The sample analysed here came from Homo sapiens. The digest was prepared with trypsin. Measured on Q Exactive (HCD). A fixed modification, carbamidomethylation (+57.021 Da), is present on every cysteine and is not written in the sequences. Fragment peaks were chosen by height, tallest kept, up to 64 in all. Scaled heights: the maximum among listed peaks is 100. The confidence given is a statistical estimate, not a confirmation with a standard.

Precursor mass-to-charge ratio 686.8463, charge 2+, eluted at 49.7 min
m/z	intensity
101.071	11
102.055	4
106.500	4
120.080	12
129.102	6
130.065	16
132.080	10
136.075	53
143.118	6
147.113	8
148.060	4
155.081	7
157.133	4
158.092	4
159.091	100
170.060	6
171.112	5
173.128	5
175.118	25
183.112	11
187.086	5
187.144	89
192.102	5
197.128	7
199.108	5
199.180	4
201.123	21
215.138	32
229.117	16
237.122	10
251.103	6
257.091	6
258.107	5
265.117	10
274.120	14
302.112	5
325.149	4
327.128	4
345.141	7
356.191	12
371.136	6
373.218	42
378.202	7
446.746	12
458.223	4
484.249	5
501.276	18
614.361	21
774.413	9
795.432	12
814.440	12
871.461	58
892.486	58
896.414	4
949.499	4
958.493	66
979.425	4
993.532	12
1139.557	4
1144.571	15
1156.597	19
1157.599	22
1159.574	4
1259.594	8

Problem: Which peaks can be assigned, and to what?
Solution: 175.118 is y1; 373.218 is y3; 501.276 is y4; 614.361 is y5; 814.440 is y7; 871.461 is y8; 958.493 is y9; 1144.571 is y10; 1259.594 is y11; 229.117 is b2; 158.092 is y1-NH3; 356.191 is y3-NH3; 484.249 is y4-NH3; 201.123 is a2; 171.112 is int(PT-CO); 199.108 is int(PT); 258.107 is int(GEA); 274.120 is int(WS); 302.112 is int(DW); 345.141 is int(SGEA); 101.071 is immonium Q; 102.055 is immonium E; 159.091 is immonium W

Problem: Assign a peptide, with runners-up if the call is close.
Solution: LDWSGEALQPTR (very strong)

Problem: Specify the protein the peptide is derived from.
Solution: BPI fold-containing family B member 2 (BPIFB2, Q8N4F0), residues 57 to 68.

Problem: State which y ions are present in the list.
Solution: y1, y3, y4, y5, y7, y8, y9, y10 and y11.